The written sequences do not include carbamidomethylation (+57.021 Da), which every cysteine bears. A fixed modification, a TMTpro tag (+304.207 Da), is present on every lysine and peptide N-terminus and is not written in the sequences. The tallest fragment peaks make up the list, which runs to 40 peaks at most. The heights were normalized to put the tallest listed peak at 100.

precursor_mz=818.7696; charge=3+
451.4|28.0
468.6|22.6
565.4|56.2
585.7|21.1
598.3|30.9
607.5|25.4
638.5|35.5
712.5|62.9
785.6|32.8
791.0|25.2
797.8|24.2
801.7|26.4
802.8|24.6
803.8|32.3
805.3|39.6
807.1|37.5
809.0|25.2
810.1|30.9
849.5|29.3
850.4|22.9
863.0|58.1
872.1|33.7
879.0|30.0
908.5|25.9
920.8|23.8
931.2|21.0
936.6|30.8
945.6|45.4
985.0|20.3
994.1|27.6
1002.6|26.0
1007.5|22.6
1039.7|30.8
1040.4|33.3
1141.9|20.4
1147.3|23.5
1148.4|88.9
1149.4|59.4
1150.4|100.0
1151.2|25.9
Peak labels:
y1+ +K: 451.4
y2+ +N: 565.4
y3+ +F: 712.5
y4+ +H: 849.5
y5+ +S: 936.6
y6+ +A: 1007.5
y12++: 807.1
b3+ +YAV: 638.5
b4+ +F: 785.6
b9++: 607.5
b13++: 803.8
b14++ +H: 872.1
b15++ +F: 945.6
b16++ +N: 1002.6
y16-H2O++: 985.0
b9-H2O++: 598.3
Candidates: {"YAVFGLGNSAYASHFNK": "99%"}
Mods: only the fixed ones | Monoisotopic mass: 2453.2989 Da | Precursor error: -4.8 ppm | Protein match: S-adenosyl-L-methionine-dependent tRNA 4-demethylwyosine synthase TYW1 (TYW1, Q9NV66) | Protein positions: 174-190 | Taxon: Homo sapiens | Residues whose order the peaks leave open: Y1-V3, L6-S9, A10-Y11

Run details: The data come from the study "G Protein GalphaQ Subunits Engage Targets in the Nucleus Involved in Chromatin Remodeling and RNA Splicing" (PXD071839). Species: Homo sapiens. The sample: strain: HEK293A; material: cells; extract: streptavidin pulldown of biotinylated proteins; multiplexed conditions: Galphaq(Q209L)-TurboID, Galphaq(wild type)-TurboID, TurboID-CaaX control. The protease here was trypsin. Run on Orbitrap Fusion, fragmented with CID. The fragment scans are low resolution (about ±0.5 m/z).